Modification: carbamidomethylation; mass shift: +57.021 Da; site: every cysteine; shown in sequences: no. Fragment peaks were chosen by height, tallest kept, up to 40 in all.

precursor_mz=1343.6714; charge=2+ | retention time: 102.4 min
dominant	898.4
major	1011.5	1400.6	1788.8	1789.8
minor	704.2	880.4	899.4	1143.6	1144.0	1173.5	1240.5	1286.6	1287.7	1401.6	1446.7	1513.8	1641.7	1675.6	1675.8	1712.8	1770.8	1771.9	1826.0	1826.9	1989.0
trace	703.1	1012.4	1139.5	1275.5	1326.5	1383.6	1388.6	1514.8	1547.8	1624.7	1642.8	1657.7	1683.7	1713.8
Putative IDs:
1. TGIEPEAYLAQICTQLPPSALEER [0.99]
PTMs: only the fixed ones
Chemical formula: C117H188N30O40S
Precursor error: -1.4 ppm
Share of listed intensity explained: 90%
Cleavages seen: 12 of 23
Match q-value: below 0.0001
Residues the ladder does not order: T1-E4, P5-A7, S19-R24
Marked peaks: 704.2 -> y6, 898.4 -> y8, 1011.5 -> y9, 1139.5 -> y10, 1240.5 -> y11, 1400.6 -> y12, 1513.8 -> y13, 1641.7 -> y14, 1712.8 -> y15, 1826.0 -> y16, 1989.0 -> y17, 1143.6 -> y20++, 1173.5 -> b11, 1286.6 -> b12, 1446.7 -> b13, 1547.8 -> b14, 1675.8 -> b15, 1788.8 -> b16, 880.4 -> y8-H2O, 1383.6 -> y12-NH3, 1624.7 -> y14-NH3, 1657.7 -> b15-H2O, 1770.8 -> b16-H2O, 899.4 -> y8 isotope, 1012.4 -> y9 isotope, 1287.7 -> b12 isotope, 1401.6 -> y12 isotope, 1514.8 -> y13 isotope, 1642.8 -> y14 isotope, 1713.8 -> y15 isotope, 1789.8 -> b16 isotope, 1826.9 -> y16 isotope

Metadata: The sample originates from Rhizobium cf. leguminosarum. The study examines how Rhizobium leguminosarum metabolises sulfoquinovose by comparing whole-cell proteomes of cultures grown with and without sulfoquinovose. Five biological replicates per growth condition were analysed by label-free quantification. The proteins were cleaved with trypsin. Recorded with CID fragmentation (instrument: LTQ Orbitrap Elite). Expect fragment mass errors of up to 0.5 m/z.